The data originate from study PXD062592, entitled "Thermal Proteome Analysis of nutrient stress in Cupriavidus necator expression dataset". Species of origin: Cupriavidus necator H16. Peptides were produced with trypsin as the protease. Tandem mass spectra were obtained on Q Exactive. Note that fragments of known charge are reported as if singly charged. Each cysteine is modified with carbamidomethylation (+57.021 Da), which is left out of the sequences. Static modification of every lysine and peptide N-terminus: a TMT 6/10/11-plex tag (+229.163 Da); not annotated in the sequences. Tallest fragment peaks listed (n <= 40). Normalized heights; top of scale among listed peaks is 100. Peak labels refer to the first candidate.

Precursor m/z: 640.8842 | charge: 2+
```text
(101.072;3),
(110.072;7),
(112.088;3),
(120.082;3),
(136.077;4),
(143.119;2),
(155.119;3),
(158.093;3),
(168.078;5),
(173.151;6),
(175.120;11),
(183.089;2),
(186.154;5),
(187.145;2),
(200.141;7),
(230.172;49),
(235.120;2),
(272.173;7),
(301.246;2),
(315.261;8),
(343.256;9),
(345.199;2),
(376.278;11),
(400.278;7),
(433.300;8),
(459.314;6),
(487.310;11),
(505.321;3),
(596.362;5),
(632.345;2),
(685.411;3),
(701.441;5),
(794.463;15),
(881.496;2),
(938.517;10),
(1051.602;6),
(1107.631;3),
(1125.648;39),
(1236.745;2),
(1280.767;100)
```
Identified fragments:
m/z 1280.767: p
m/z 230.172: cleaved tag
m/z 794.463: y5
m/z 376.278: y1
m/z 487.310: b3
m/z 938.517: y7
m/z 343.256: b1
m/z 433.300: y2
m/z 315.261: a1
m/z 400.278: b2
m/z 459.314: a3
m/z 596.362: y3
m/z 136.077: imm Y
m/z 685.411: b5
m/z 881.496: y6
Putative IDs:
1. LGSPTYGK (almost certain)
PTMs: only the fixed ones
Monoisotopic mass: 1279.7542 Da
Precursor error: -0.3 ppm
Bond coverage: 6 of 7
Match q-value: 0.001
Organism: Cupriavidus necator
Order not fixed by the main ion series: P4-T5